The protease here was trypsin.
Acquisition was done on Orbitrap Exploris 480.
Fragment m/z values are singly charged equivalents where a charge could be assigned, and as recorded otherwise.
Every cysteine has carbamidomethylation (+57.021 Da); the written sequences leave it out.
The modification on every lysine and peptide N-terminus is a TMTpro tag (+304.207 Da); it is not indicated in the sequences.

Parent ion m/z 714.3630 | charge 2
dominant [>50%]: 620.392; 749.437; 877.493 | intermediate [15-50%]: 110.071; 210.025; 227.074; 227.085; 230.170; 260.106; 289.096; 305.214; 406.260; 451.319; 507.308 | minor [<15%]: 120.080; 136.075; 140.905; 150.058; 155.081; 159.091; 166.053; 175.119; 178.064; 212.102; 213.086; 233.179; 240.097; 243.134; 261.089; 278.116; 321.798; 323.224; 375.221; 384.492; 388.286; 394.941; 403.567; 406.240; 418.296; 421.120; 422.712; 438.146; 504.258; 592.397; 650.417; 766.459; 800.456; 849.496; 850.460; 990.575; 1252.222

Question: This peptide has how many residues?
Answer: Residue count: 9.

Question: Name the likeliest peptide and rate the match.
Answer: TTLEQLCQM 0.99

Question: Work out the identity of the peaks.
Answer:
877.493  b_5
749.437  b_4
620.392  b_3
260.106  y_2-H2O
507.308  b_2
305.214  whole tag
289.096  int(CQ)
406.260  b_1
421.120  y_3-NH3
150.058  y_1
261.089  y_2-NH3
990.575  b_6
278.116  y_2
849.496  a_5
592.397  a_3
438.146  y_3
243.134  int(LE)

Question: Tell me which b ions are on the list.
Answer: b1, b2, b3, b4, b5 and b6.

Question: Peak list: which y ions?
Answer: y1, y2 and y3.